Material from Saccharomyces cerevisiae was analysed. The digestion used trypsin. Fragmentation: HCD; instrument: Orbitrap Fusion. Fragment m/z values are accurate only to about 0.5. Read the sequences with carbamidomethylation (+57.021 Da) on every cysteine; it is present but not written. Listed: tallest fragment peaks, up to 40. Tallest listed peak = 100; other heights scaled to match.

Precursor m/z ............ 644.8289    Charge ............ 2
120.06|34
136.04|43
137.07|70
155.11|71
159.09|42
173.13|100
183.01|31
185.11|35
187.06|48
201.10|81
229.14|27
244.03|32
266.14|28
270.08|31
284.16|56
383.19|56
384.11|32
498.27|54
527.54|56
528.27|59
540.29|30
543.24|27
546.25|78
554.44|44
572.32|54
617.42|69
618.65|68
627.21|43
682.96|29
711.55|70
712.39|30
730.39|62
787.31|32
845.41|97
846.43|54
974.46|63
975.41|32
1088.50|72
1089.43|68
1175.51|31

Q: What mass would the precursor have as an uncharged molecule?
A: The m/z less the proton mass (1.00728), all multiplied by 2, is 1287.643 Da.

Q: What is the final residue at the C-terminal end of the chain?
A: Lysine, written K.

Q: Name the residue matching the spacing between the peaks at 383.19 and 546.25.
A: That is a gap of 163.06, so it matches tyrosine (Y) (residue mass 163.06).

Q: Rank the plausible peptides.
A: LSNEDLAYVEK[Label:13C(6)15N(2)]
Confidence in the match: 0.99
Alternatives: n/a

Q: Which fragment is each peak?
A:
136.04: immonium Y
137.07: y(1)-H2O
155.11: y(1)
173.13: a(2)
183.01: b(2)-H2O
201.10: b(2)
266.14: y(2)-H2O
284.16: y(2)
383.19: y(3)
546.25: y(4)
617.42: y(5)
730.39: y(6)
845.41: y(7)
846.43: y(7) isotope
974.46: y(8)
975.41: y(8) isotope
1088.50: y(9)
1175.51: y(10)